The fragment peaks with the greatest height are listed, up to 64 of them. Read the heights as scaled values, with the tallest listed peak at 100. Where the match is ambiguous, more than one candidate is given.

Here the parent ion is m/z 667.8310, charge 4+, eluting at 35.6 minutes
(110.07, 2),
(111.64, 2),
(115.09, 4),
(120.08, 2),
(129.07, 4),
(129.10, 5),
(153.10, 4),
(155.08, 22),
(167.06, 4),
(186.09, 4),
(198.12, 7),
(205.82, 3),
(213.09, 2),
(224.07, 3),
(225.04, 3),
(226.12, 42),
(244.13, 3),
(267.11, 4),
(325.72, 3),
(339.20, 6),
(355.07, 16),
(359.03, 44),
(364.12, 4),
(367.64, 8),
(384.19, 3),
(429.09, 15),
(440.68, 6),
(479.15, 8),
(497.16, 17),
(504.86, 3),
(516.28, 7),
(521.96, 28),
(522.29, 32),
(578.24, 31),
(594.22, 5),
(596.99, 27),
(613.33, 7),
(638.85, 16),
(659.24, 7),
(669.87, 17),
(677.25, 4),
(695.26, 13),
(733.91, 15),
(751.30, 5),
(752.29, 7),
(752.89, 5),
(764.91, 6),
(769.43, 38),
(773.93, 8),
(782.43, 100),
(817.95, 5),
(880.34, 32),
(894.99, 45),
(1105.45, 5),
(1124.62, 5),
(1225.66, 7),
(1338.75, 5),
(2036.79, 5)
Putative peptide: EHDDPTGQPGAPQLTQNIPRGPAGSK [0.99]
Mods: none
Monoisotopic mass: 2667.3001 Da
Mass error: -2.0 ppm
Matched intensity: 75%
Protein: Zinc finger protein 488 (ZNF488, Q96MN9)
Position in protein: 121-146
Organism: Homo sapiens
Order not shown by the fragments: E1-H2, P9-G10, Q16-I18, P19-R20, G21-K26
Peak labels: 516.28 y6, 769.43 y8, 1124.62 y11, 1225.66 y12, 613.33 y12(2+), 1338.75 y13, 669.87 y13(2+), 733.91 y14(2+), 782.43 y15(2+), 521.96 y15(3+), 817.95 y16(2+), 894.99 y18(2+), 596.99 y18(3+), 267.11 b2, 497.16 b4, 594.22 b5, 695.26 b6, 752.29 b7, 880.34 b8, 440.68 b8(2+), 1105.45 b11, 129.10 y1-H2O, 773.93 y15-NH3(2+), 364.12 b3-H2O, 479.15 b4-H2O, 677.25 b6-H2O, 367.64 b7-H2O(2+), 129.07 int. GA, 155.08 int. PG, 186.09 int. GQ, 198.12 int. QP-CO, 213.09 int. DP, 226.12 int. QP, 339.20 int. PQL, 384.19 int. PTGQ, 110.07 immonium H, 522.29 y15(3+)+i

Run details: The sample originates from Homo sapiens. Protease used: trypsin. Fragmentation = HCD.